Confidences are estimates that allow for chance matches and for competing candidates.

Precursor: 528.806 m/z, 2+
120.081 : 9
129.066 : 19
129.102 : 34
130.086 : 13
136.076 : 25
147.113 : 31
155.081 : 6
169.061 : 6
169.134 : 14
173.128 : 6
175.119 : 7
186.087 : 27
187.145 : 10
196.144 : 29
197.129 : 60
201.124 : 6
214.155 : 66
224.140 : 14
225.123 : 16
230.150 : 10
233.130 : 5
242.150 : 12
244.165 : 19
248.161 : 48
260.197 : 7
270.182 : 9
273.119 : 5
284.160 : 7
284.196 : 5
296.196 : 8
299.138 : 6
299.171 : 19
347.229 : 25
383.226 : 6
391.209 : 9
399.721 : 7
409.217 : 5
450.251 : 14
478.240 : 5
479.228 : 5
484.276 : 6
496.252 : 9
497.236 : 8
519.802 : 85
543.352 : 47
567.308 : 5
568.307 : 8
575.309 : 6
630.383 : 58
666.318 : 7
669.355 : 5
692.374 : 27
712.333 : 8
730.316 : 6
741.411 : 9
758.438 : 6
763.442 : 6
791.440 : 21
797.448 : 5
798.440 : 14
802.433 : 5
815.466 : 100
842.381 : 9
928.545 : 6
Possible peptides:
1. QIGQSPVVTK - 99%
Mods: none
Elemental formula: C46H81N13O15
Monoisotopic mass: 1055.5975 Da
Matched intensity: 76%
Protein match: Lambda-crystallin-like (CRYL1, A0A2B4SJK2)
Observed mass: 1055.597 Da
Residues whose order the peaks leave open: P6-V7
Marked peaks: {"147.113": "y1", "248.161": "y2", "347.229": "y3", "543.352": "y5", "630.383": "y6", "758.438": "y7", "815.466": "y8", "928.545": "y9", "242.150": "b2", "299.171": "b3", "129.102": "y1-H2O", "130.086": "y1-NH3", "230.150": "y2-H2O", "741.411": "y7-NH3", "797.448": "y8-H2O", "798.440": "y8-NH3", "399.721": "y8-NH3++", "224.140": "b2-H2O", "225.123": "b2-NH3", "409.217": "b4-H2O", "496.252": "b5-H2O", "497.236": "b5-NH3", "692.374": "b7-H2O", "791.440": "b8-H2O", "214.155": "a2", "519.802": "precursor-H2O++", "169.134": "internal PV-CO", "173.128": "internal VT-CO", "186.087": "internal GQ", "197.129": "internal PV", "201.124": "internal VT", "273.119": "internal GQS", "284.160": "internal SPV", "296.196": "internal PVV", "383.226": "internal SPVV"}

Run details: Sampled organism(s): Stylophora pistillata. Experimental condition: material: whole body tissue; treatment: seawater pCO2 ~480 ppm (control); time: 62 days; medium: seawater at 28 C; method: Q Exactive HF, label-free. Proteins were subjected to digestion with trypsin. Acquired with HCD fragmentation.